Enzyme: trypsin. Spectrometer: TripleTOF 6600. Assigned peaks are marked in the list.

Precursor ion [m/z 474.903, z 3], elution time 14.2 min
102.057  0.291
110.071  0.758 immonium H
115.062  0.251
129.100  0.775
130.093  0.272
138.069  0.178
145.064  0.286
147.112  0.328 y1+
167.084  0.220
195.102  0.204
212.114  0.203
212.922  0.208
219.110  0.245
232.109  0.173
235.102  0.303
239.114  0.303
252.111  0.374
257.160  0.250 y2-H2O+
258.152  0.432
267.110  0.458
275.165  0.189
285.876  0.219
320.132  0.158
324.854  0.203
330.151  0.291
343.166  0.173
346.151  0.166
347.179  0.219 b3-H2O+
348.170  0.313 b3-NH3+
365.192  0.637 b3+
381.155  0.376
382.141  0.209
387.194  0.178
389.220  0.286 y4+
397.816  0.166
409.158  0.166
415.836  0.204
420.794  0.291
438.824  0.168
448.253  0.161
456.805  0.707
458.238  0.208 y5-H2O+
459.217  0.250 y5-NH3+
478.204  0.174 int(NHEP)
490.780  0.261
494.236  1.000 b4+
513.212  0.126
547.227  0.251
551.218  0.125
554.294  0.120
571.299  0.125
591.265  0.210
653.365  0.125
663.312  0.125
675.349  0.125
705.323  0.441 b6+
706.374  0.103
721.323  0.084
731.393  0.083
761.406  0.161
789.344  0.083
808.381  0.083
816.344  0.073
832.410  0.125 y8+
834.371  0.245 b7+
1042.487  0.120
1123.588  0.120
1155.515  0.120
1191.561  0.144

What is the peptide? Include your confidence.
LNHEPNELSGGQK
Posterior probability: 0.99

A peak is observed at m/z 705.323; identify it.
m/z 705.323 is assigned as b6+, that is, the first 6 residues (LNHEPN), charge 1+.